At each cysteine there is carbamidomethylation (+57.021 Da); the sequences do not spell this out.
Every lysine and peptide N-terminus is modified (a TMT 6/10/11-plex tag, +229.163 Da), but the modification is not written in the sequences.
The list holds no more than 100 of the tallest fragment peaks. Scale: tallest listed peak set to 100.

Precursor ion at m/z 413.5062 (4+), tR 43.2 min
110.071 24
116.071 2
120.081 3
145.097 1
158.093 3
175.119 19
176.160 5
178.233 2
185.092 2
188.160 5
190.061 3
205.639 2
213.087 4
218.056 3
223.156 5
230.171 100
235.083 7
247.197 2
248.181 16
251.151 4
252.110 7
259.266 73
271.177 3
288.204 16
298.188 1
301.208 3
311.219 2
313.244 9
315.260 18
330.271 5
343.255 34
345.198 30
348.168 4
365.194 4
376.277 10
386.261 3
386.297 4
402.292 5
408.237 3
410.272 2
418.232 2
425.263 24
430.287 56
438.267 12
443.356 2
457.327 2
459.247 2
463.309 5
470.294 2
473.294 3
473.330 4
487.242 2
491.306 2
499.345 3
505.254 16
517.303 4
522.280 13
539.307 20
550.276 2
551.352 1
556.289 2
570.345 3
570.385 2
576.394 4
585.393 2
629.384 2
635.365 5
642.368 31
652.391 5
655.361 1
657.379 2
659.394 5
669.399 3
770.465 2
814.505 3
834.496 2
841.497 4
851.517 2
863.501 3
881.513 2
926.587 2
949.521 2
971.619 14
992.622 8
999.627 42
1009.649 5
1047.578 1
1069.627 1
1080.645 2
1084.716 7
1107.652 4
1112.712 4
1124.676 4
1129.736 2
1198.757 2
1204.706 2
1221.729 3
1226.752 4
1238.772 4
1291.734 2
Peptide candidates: {"ISPDKLNHIR": "99%"}
Formula: C68[13C]8H129N19[15N]2O19
Error: -1.6 ppm
Backbone bonds with an ion: 9 of 9
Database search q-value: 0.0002
Protein's organism: Bacillus subtilis
Observed mass: 1649.996 Da
Explained peaks: 175.119: y1+ | 288.204: y2+ | 425.263: y3+ | 539.307: y4+ | 652.391: y5+ | 1009.649: y6+ | 1124.676: y7+ | 1221.729: y8+ | 343.255: b1+ | 430.287: b2+ | 642.368: b4+ | 999.627: b5+ | 1112.712: b6+ | 1226.752: b7+ | 158.093: y1-NH3+ | 271.177: y2-NH3+ | 408.237: y3-NH3+ | 522.280: y4-NH3+ | 635.365: y5-NH3+ | 992.622: y6-NH3+ | 1107.652: y7-NH3+ | 1204.706: y8-NH3+ | 1291.734: y9-NH3+ | 491.306: b5-H2O++ | 315.260: a1+ | 402.292: a2+ | 499.345: a3+ | 1084.716: a6+ | 1198.757: a7+ | 185.092: int(SP) | 213.087: int(PD) | 223.156: int(HI-CO) | 251.151: int(HI) | 252.110: int(NH) | 365.194: int(LNH) | 473.294: int(DK) | 570.345: int(PDK) | 585.393: int(KLN) | 657.379: int(SPDK) | 110.071: imm. H | 230.171: cleaved tag

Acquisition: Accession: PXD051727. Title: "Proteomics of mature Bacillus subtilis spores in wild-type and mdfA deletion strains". Sample species: Bacillus subtilis PY79. Sample conditions: strain: PY79; material: mature spores; extract: high pH reversed-phase peptide fraction; fraction: 7. The enzyme used for digestion was trypsin. Data acquired on Orbitrap Fusion.